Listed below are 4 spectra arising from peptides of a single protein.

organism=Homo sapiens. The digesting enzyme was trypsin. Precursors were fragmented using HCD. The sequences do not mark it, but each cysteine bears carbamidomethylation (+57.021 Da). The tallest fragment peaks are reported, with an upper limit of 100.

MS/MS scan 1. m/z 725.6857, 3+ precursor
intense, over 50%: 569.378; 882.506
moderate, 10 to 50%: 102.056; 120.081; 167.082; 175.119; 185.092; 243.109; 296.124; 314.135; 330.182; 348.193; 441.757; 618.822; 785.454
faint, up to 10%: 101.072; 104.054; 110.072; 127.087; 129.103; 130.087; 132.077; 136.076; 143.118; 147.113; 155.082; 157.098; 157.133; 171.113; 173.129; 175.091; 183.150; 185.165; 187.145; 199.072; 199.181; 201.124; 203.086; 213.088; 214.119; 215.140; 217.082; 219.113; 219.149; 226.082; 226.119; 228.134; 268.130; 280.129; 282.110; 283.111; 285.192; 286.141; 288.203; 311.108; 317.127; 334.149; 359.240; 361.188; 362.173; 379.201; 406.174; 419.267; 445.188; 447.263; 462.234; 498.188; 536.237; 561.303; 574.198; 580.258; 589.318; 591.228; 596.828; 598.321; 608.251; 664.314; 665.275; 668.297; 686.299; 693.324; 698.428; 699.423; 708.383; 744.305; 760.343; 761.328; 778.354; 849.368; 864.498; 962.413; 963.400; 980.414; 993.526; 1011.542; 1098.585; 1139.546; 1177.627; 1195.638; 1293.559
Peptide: AMNQYGLSDPSEPSEPIALR
Match confidence: 99%
Explained peaks:
* 175.119 = y(1)
* 288.203 = y(2)
* 359.240 = y(3)
* 569.378 = y(5)
* 285.192 = y(5)^2
* 698.428 = y(6)
* 785.454 = y(7)
* 882.506 = y(8)
* 441.757 = y(8)^2
* 1011.542 = y(9)
* 1098.585 = y(10)
* 1195.638 = y(11)
* 598.321 = y(11)^2
* 203.086 = b(2)
* 317.127 = b(3)
* 445.188 = b(4)
* 608.251 = b(5)
* 665.275 = b(6)
* 778.354 = b(7)
* 980.414 = b(9)
* 1293.559 = b(12)
* 864.498 = y(8)-H2O
* 993.526 = y(9)-H2O
* 1177.627 = y(11)-H2O
* 589.318 = y(11)-H2O^2
* 591.228 = b(5)-NH3
* 760.343 = b(7)-H2O
* 761.328 = b(7)-NH3
* 962.413 = b(9)-H2O
* 963.400 = b(9)-NH3
* 175.091 = a(2)
* 580.258 = a(5)
* 143.118 = int. GL-CO
* 157.098 = int. PS-CO
* 167.082 = int. PS-H2O
* 171.113 = int. GL
* 173.129 = int. LS-CO
* 185.092 = int. PS
* 199.072 = int. SE-H2O
* 201.124 = int. LS
* 213.088 = int. DP
* 217.082 = int. SE
* 243.109 = int. NQ
* 296.124 = int. PSE-H2O
* 314.135 = int. PSE
* 406.174 = int. NQY
* 462.234 = int. QYGL
* 101.072 = immonium Q
* 102.056 = immonium E
* 104.054 = immonium M
* 136.076 = immonium Y

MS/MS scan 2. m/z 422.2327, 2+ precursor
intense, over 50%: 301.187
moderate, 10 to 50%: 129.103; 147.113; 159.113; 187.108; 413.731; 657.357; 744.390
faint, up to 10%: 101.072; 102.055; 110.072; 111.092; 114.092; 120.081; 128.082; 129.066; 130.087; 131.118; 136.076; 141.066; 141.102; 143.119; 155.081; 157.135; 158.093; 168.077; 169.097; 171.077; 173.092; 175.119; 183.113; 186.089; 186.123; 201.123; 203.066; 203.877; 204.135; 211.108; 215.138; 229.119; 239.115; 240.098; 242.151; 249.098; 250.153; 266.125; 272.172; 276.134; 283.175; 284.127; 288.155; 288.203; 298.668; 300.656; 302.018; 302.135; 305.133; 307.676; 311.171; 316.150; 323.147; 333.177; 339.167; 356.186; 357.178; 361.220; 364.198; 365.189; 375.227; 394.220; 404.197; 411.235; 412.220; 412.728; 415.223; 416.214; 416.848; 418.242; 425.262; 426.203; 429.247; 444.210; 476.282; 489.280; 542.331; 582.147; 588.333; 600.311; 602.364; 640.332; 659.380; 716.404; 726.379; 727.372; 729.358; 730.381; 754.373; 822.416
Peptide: VSDLQPGK
Match confidence: 99%
Explained peaks:
* 147.113 = y(1)
* 204.135 = y(2)
* 301.187 = y(3)
* 429.247 = y(4)
* 542.331 = y(5)
* 657.357 = y(6)
* 744.390 = y(7)
* 187.108 = b(2)
* 302.135 = b(3)
* 415.223 = b(4)
* 640.332 = b(6)
* 129.103 = y(1)-H2O
* 130.087 = y(1)-NH3
* 186.123 = y(2)-H2O
* 283.175 = y(3)-H2O
* 411.235 = y(4)-H2O
* 412.220 = y(4)-NH3
* 726.379 = y(7)-H2O
* 169.097 = b(2)-H2O
* 284.127 = b(3)-H2O
* 159.113 = a(2)
* 155.081 = int. PG
* 201.123 = int. DL-CO
* 203.066 = int. SD
* 229.119 = int. DL
* 242.151 = int. LQ
* 316.150 = int. SDL
* 357.178 = int. DLQ
* 444.210 = int. SDLQ
* 101.072 = immonium Q

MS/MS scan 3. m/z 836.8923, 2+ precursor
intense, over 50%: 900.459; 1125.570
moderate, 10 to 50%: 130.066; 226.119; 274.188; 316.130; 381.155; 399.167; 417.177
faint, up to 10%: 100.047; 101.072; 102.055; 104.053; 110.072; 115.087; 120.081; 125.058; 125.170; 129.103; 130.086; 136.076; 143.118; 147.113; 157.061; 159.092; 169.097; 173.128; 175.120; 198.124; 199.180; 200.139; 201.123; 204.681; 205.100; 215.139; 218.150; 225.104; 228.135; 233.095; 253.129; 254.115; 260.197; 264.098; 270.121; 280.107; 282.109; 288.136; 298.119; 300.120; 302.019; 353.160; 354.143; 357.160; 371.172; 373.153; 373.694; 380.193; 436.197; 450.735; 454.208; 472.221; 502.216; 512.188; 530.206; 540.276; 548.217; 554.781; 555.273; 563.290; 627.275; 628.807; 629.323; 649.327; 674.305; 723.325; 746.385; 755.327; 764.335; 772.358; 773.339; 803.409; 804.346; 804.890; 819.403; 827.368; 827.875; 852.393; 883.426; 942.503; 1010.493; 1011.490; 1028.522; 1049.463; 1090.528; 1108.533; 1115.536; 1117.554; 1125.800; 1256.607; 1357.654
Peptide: EWTMPQPGPPYDVR
Match confidence: 99%
Explained peaks:
* 175.120 = y(1)
* 274.188 = y(2)
* 649.327 = y(5)
* 746.385 = y(6)
* 803.409 = y(7)
* 900.459 = y(8)
* 450.735 = y(8)^2
* 1028.522 = y(9)
* 1125.570 = y(10)
* 563.290 = y(10)^2
* 1256.607 = y(11)
* 628.807 = y(11)^2
* 1357.654 = y(12)
* 772.358 = y(13)^2
* 316.130 = b(2)
* 417.177 = b(3)
* 548.217 = b(4)
* 773.339 = b(6)
* 883.426 = y(8)-NH3
* 1010.493 = y(9)-H2O
* 1011.490 = y(9)-NH3
* 1108.533 = y(10)-NH3
* 554.781 = y(10)-NH3^2
* 298.119 = b(2)-H2O
* 399.167 = b(3)-H2O
* 530.206 = b(4)-H2O
* 755.327 = b(6)-H2O
* 102.055 = a(1)
* 288.136 = a(2)
* 827.875 = p-H2O^2
* 198.124 = int. PQ-CO
* 205.100 = int. TM-CO
* 226.119 = int. PQ
* 233.095 = int. TM
* 357.160 = int. MPQ
* 380.193 = int. PQPG
* 627.275 = int. PGPPYD
* 101.072 = immonium Q
* 104.053 = immonium M
* 136.076 = immonium Y
* 159.092 = immonium W

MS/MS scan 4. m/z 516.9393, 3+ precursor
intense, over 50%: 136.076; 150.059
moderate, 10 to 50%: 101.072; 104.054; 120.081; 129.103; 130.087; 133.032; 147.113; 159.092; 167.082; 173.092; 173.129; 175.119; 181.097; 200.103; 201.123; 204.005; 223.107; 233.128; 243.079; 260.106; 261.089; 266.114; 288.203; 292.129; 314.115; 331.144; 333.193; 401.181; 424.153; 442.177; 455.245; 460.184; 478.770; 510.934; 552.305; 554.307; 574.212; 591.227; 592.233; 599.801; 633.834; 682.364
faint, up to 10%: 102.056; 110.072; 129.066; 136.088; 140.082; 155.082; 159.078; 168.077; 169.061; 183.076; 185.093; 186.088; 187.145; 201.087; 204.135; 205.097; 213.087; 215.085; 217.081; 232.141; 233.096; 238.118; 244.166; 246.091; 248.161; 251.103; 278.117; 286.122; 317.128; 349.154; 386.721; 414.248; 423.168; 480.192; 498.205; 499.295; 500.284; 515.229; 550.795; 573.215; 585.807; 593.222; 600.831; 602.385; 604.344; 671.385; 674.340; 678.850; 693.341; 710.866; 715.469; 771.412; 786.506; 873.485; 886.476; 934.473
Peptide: QGPYFERPLQWK
Match confidence: 99%
Explained peaks:
* 147.113 = y(1)
* 333.193 = y(2)
* 671.385 = y(5)
* 414.248 = y(6)^2
* 478.770 = y(7)^2
* 552.305 = y(8)^2
* 633.834 = y(9)^2
* 682.364 = y(10)^2
* 455.245 = y(10)^3
* 710.866 = y(11)^2
* 186.088 = b(2)
* 129.103 = y(1)-H2O
* 130.087 = y(1)-NH3
* 168.077 = b(2)-H2O
* 169.061 = b(2)-NH3
* 266.114 = b(3)-NH3
* 599.801 = b(10)-H2O^2
* 693.341 = b(11)-NH3^2
* 101.072 = a(1)
* 510.934 = p-H2O^3
* 102.056 = immonium E
* 120.081 = immonium F
* 136.076 = immonium Y
* 159.092 = immonium W

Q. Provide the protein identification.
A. Myomesin-3 (MYOM3, Q5VTT5).

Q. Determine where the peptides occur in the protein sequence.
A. AMNQYGLSDPSEPSEPIALR (577-596), EWTMPQPGPPYDVR (796-809), VSDLQPGK (863-870), QGPYFERPLQWK (1118-1129).

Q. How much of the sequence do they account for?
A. Covered: 54 of 1437 residues = 4%.